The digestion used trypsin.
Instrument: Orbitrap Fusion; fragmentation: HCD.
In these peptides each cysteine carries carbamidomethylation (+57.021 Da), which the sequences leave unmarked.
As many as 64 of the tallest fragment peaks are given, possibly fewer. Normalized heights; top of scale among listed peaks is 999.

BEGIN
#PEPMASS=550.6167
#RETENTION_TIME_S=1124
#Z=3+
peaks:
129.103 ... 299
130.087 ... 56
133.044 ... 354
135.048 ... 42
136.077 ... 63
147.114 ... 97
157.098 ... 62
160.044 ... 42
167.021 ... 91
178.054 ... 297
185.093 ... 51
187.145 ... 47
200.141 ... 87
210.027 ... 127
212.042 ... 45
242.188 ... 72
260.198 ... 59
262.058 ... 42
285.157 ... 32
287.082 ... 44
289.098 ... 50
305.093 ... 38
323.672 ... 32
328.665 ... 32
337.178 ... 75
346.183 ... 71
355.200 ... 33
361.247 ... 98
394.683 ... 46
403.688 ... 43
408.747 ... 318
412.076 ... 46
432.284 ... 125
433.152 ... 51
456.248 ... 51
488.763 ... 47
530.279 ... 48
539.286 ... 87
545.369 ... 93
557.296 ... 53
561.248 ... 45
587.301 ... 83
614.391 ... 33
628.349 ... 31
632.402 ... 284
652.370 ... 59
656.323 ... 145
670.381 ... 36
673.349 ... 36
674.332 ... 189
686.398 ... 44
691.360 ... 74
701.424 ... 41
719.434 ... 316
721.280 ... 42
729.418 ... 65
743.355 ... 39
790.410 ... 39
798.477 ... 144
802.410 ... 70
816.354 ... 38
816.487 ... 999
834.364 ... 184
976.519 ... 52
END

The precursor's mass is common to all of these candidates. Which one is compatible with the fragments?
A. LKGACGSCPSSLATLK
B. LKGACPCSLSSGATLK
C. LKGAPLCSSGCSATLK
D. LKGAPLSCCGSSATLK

A fits best. b and y ion matches: 16 for A, 6 for B, 5 for C and 5 for D.

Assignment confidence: almost certain
Ion assignments:
129.103: y1-H2O
130.087: y1-NH3
133.044: C(cam) immonium
147.114: y1
157.098: PS-CO internal
185.093: PS internal
242.188: b2
260.198: y2
287.082: CGS-H2O internal
289.098: GAC internal
305.093: CGS internal
328.665: b7-H2O++
361.247: y3
408.747: y8++
432.284: y4
456.248: PSSLA internal
488.763: y9++
530.279: b5
545.369: y5
557.296: PSSLAT internal
587.301: b6
614.391: y6-H2O
632.402: y6
656.323: b7-H2O
674.332: b7
701.424: y7-H2O
719.434: y7
798.477: y8-H2O
816.354: b8-H2O
816.487: y8
834.364: b8
976.519: y9